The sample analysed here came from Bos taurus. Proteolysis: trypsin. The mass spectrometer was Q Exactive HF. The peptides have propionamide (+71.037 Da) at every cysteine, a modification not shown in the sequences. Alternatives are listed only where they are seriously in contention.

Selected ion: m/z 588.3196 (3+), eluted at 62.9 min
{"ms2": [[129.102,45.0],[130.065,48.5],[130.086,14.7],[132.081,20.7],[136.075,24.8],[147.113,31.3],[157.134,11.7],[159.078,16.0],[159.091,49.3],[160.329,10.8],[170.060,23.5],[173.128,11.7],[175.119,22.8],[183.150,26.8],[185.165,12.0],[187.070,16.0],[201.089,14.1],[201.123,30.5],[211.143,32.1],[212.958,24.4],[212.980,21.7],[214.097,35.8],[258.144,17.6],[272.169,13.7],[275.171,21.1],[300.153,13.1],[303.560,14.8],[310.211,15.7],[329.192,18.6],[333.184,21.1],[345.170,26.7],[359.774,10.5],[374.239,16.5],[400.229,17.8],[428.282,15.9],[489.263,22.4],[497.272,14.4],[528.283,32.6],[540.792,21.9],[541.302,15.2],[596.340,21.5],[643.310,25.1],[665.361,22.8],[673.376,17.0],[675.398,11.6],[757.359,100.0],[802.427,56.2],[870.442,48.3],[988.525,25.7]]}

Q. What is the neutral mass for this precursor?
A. Subtract 1.00728 from the m/z and multiply the result by 3: 1761.937 Da.

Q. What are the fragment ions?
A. [(175.119, "y1"), (272.169, "y2"), (310.211, "PLV internal"), (329.192, "y3"), (400.229, "y4"), (497.272, "b5"), (528.283, "y5"), (540.792, "y10^2"), (596.340, "b6"), (643.310, "y6"), (665.361, "b7-18"), (757.359, "y7"), (870.442, "y8")]

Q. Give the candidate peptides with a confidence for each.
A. QASPLVSPLLNDQAGPR [99%]

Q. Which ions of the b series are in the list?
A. b5 and b6.

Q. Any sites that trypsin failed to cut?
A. Missed sites: 0.